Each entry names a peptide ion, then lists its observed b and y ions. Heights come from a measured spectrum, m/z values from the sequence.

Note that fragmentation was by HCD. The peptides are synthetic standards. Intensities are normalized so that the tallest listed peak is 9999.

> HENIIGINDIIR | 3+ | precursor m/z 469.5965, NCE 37
175.119 <4799>(y(1)) 267.109 <4499>(b(2)) 288.203 <1999>(y(2)) 381.152 <7797>(b(3)) 401.287 <4599>(y(3)) 494.236 <9999>(b(4)) 516.314 <2300>(y(4)) 607.320 <800>(b(5)) 630.357 <7997>(y(5)) 664.341 <3701>(b(6))
743.441 <700>(y(6)) 800.462 <7499>(y(7))

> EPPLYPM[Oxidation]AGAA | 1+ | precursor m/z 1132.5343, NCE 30
324.155 <400>(b(3)) 436.186 <300>(y(5)) 437.239 <400>(b(4)) 533.239 <9999>(y(6)) 600.303 <1999>(b(5)) 696.302 <1200>(y(7)) 906.439 <400>(y(9)) 915.428 <300>(b(8)) 1003.492 <600>(y(10)) 1043.487 <200>(b(10))

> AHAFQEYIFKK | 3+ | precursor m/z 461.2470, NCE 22
147.113 <1300>(y(1)) 209.103 <6298>(b(2)) 211.642 <200>(y(3)++) 268.184 <1300>(y(4)++) 275.208 <1000>(y(2)) 278.137 <1800>(b(5)++) 280.140 <1600>(b(3)) 342.659 <2099>(b(6)++) 349.715 <4599>(y(5)++) 414.237 <700>(y(6)++)
422.276 <6899>(y(3)) 424.190 <1700>(b(7)++) 427.209 <1800>(b(4)) 478.266 <700>(y(7)++) 480.732 <300>(b(8)++) 535.360 <7699>(y(4)) 551.800 <1300>(y(8)++) 555.267 <3100>(b(5)) 587.319 <9999>(y(9)++) 655.848 <800>(y(10)++)
684.310 <6498>(b(6)) 698.424 <3501>(y(5)) 827.466 <1500>(y(6)) 847.373 <2099>(b(7)) 955.525 <200>(y(7)) 960.457 <300>(b(8)) 1107.526 <200>(b(9))